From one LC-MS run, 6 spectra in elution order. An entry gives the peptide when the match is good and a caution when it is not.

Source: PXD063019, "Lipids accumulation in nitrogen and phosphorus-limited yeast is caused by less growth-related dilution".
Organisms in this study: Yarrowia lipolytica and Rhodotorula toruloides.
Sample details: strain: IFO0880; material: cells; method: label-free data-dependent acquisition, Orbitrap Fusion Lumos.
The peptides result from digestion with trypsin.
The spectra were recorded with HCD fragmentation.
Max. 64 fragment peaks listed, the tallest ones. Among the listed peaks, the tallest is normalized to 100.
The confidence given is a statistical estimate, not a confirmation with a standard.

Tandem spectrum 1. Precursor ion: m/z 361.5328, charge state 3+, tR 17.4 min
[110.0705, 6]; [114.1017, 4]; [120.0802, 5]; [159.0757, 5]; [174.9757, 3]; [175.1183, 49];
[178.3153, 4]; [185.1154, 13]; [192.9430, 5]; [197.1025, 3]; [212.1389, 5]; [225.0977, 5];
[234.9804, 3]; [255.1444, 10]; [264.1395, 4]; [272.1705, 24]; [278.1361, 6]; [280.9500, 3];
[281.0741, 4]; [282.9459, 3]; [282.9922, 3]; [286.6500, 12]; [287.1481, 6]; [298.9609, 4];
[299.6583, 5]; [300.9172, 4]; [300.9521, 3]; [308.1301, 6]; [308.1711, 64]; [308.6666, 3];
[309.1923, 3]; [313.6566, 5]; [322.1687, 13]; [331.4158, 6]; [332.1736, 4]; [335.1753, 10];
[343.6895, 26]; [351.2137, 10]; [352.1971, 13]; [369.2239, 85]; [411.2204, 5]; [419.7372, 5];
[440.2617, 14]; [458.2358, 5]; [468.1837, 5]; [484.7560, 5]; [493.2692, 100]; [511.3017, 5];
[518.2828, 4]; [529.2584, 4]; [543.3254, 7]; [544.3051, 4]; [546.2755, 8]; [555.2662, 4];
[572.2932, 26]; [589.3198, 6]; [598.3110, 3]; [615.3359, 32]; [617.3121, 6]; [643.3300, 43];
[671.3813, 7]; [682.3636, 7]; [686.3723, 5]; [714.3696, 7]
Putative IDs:
  PFRGNAAPPR [firm]
PTMs: none | Monoisotopic mass: 1081.5781 Da | Protein's organism: Rhodotorula toruloides
Assigned peaks:
[110.0705, 6] unknown; [114.1017, 4] unknown; [120.0802, 5] imm(F); [159.0757, 5] unknown; [174.9757, 3] unknown; [175.1183, 49] y1;
[178.3153, 4] unknown; [185.1154, 13] y3 2+; [192.9430, 5] unknown; [197.1025, 3] unknown; [212.1389, 5] unknown; [225.0977, 5] unknown;
[234.9804, 3] unknown; [255.1444, 10] y2-NH3; [264.1395, 4] unknown; [272.1705, 24] y2; [278.1361, 6] b5-NH3 2+; [280.9500, 3] unknown;
[281.0741, 4] unknown; [282.9459, 3] unknown; [282.9922, 3] unknown; [286.6500, 12] b5 2+; [287.1481, 6] unknown; [298.9609, 4] unknown;
[299.6583, 5] unknown; [300.9172, 4] unknown; [300.9521, 3] unknown; [308.1301, 6] unknown; [308.1711, 64] unknown; [308.6666, 3] unknown;
[309.1923, 3] unknown; [313.6566, 5] b6-NH3 2+; [322.1687, 13] b6 2+; [331.4158, 6] unknown; [332.1736, 4] unknown; [335.1753, 10] unknown;
[343.6895, 26] unknown; [351.2137, 10] y3-H2O; [352.1971, 13] y3-NH3; [369.2239, 85] y3; [411.2204, 5] y8-NH3 2+; [419.7372, 5] y8 2+;
[440.2617, 14] y4; [458.2358, 5] unknown; [468.1837, 5] unknown; [484.7560, 5] y9-NH3 2+; [493.2692, 100] y9 2+; [511.3017, 5] y5;
[518.2828, 4] unknown; [529.2584, 4] unknown; [543.3254, 7] unknown; [544.3051, 4] unknown; [546.2755, 8] unknown; [555.2662, 4] b5-NH3;
[572.2932, 26] b5; [589.3198, 6] unknown; [598.3110, 3] unknown; [615.3359, 32] a6; [617.3121, 6] unknown; [643.3300, 43] b6;
[671.3813, 7] unknown; [682.3636, 7] y7; [686.3723, 5] a7; [714.3696, 7] b7

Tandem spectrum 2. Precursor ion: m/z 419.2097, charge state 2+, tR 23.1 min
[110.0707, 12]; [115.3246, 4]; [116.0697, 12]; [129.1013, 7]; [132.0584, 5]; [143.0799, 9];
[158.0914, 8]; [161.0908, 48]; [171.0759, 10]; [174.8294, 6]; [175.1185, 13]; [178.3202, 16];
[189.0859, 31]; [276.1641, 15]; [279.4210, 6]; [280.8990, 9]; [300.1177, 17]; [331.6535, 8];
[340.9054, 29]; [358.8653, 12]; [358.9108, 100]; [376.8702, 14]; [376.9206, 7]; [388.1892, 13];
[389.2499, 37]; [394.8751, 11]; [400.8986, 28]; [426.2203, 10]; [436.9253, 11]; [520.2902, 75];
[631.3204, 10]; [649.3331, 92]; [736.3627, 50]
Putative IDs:
  TSEMLTR [firm]
PTMs: none | Monoisotopic mass: 836.4062 Da
Assigned peaks:
[110.0707, 12] unknown; [115.3246, 4] unknown; [116.0697, 12] unknown; [129.1013, 7] unknown; [132.0584, 5] unknown; [143.0799, 9] unknown;
[158.0914, 8] y1-NH3; [161.0908, 48] a2; [171.0759, 10] b2-H2O; [174.8294, 6] unknown; [175.1185, 13] y1; [178.3202, 16] unknown;
[189.0859, 31] b2; [276.1641, 15] y2; [279.4210, 6] unknown; [280.8990, 9] unknown; [300.1177, 17] b3-H2O; [331.6535, 8] unknown;
[340.9054, 29] unknown; [358.8653, 12] unknown; [358.9108, 100] unknown; [376.8702, 14] unknown; [376.9206, 7] unknown; [388.1892, 13] unknown;
[389.2499, 37] y3; [394.8751, 11] unknown; [400.8986, 28] unknown; [426.2203, 10] unknown; [436.9253, 11] unknown; [520.2902, 75] y4;
[631.3204, 10] y5-H2O; [649.3331, 92] y5; [736.3627, 50] y6

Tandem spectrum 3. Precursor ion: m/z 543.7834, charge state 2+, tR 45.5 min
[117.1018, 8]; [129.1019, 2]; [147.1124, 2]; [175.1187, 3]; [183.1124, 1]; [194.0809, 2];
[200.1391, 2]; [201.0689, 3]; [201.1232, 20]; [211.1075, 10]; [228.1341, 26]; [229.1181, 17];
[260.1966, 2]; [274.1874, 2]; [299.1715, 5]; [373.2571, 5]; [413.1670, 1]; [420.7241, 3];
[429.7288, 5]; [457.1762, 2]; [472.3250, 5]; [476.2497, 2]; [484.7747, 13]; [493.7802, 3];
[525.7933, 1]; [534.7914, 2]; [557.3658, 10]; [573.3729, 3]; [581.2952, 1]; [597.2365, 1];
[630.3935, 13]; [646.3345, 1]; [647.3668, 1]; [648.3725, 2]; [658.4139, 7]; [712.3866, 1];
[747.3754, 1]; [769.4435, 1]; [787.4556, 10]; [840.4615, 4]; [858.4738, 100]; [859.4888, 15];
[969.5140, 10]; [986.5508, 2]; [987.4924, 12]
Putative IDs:
  VEC(+125.05)GTVVVR [firm]
PTMs: N-ethylmaleimide on C3 | Monoisotopic mass: 1085.5539 Da
Assigned peaks:
[117.1018, 8] unknown; [129.1019, 2] unknown; [147.1124, 2] unknown; [175.1187, 3] y1; [183.1124, 1] unknown; [194.0809, 2] unknown;
[200.1391, 2] unknown; [201.0689, 3] unknown; [201.1232, 20] a2; [211.1075, 10] b2-H2O; [228.1341, 26] unknown; [229.1181, 17] b2;
[260.1966, 2] unknown; [274.1874, 2] y2; [299.1715, 5] unknown; [373.2571, 5] y3; [413.1670, 1] unknown; [420.7241, 3] y7-H2O 2+;
[429.7288, 5] y7 2+; [457.1762, 2] b3; [472.3250, 5] y4; [476.2497, 2] unknown; [484.7747, 13] unknown; [493.7802, 3] unknown;
[525.7933, 1] unknown; [534.7914, 2] unknown; [557.3658, 10] unknown; [573.3729, 3] y5; [581.2952, 1] unknown; [597.2365, 1] b5-H2O;
[630.3935, 13] y6; [646.3345, 1] unknown; [647.3668, 1] unknown; [648.3725, 2] unknown; [658.4139, 7] unknown; [712.3866, 1] unknown;
[747.3754, 1] unknown; [769.4435, 1] unknown; [787.4556, 10] unknown; [840.4615, 4] unknown; [858.4738, 100] unknown; [859.4888, 15] unknown;
[969.5140, 10] unknown; [986.5508, 2] unknown; [987.4924, 12] y8
Apparently also in the isolation window: VQAETPSLLK, charge 2, m/z 543.31; its peaks: 147.11 y1, 228.13 b2, 260.20 y2, 299.17 b3, 557.37 y5, 658.41 y6, 787.46 y7, 986.55 y9

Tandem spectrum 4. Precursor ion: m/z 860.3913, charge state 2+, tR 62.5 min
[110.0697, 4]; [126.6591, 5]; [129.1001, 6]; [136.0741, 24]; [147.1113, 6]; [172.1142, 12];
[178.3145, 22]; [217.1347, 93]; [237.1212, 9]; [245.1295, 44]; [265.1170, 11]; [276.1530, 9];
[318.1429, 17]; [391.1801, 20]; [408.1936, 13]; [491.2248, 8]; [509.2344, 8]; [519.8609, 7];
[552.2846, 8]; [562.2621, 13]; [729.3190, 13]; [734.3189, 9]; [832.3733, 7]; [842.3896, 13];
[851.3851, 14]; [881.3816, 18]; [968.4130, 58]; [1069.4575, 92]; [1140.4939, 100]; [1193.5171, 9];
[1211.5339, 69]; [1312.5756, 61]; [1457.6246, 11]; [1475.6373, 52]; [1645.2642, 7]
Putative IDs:
  MIYTAATSFDDIDEK [firm]
PTMs: none | Monoisotopic mass: 1718.7709 Da
Assigned peaks:
[110.0697, 4] unknown; [126.6591, 5] unknown; [129.1001, 6] y1-H2O; [136.0741, 24] imm(Y); [147.1113, 6] y1; [172.1142, 12] unknown;
[178.3145, 22] unknown; [217.1347, 93] a2; [237.1212, 9] int. YT-CO; [245.1295, 44] b2; [265.1170, 11] int. YT; [276.1530, 9] y2;
[318.1429, 17] unknown; [391.1801, 20] y3; [408.1936, 13] b3; [491.2248, 8] b4-H2O; [509.2344, 8] b4; [519.8609, 7] unknown;
[552.2846, 8] unknown; [562.2621, 13] b5-H2O; [729.3190, 13] y13-H2O 2+; [734.3189, 9] y6; [832.3733, 7] unknown; [842.3896, 13] unknown;
[851.3851, 14] p-H2O 2+; [881.3816, 18] y7; [968.4130, 58] y8; [1069.4575, 92] y9; [1140.4939, 100] y10; [1193.5171, 9] y11-H2O;
[1211.5339, 69] y11; [1312.5756, 61] y12; [1457.6246, 11] y13-H2O; [1475.6373, 52] y13; [1645.2642, 7] unknown

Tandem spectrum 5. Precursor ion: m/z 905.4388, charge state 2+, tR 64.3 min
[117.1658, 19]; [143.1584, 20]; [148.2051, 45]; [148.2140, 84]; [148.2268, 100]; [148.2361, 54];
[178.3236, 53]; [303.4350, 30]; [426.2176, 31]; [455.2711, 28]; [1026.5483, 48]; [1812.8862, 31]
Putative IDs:
  DVC(+125.05)NVQGSMLLVHNR [tentative]
Assigned peaks:
[117.1658, 19] unknown; [143.1584, 20] unknown; [148.2051, 45] unknown; [148.2140, 84] unknown; [148.2268, 100] unknown; [148.2361, 54] unknown;
[178.3236, 53] unknown; [303.4350, 30] unknown; [426.2176, 31] y3; [455.2711, 28] unknown; [1026.5483, 48] y9; [1812.8862, 31] unknown

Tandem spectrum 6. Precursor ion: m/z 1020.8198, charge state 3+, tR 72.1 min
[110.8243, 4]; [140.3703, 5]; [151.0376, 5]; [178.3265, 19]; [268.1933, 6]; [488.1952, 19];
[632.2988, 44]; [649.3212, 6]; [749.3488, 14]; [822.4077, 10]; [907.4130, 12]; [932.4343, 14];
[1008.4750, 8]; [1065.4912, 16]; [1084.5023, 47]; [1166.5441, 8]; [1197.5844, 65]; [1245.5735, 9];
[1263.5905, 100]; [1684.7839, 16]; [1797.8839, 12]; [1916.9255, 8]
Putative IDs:
  RSSYTNLFDLPSTSDLPTGTSASNASSAGR [good]
PTMs: none | Monoisotopic mass: 3059.4432 Da
Assigned peaks:
[110.8243, 4] unknown; [140.3703, 5] unknown; [151.0376, 5] unknown; [178.3265, 19] unknown; [268.1933, 6] unknown; [488.1952, 19] int. PSTSD;
[632.2988, 44] y14 2+; [649.3212, 6] unknown; [749.3488, 14] y8; [822.4077, 10] b7; [907.4130, 12] y10; [932.4343, 14] y20 2+;
[1008.4750, 8] y11; [1065.4912, 16] y12; [1084.5023, 47] b9; [1166.5441, 8] y13; [1197.5844, 65] b10; [1245.5735, 9] y14-H2O;
[1263.5905, 100] y14; [1684.7839, 16] b15; [1797.8839, 12] b16; [1916.9255, 8] unknown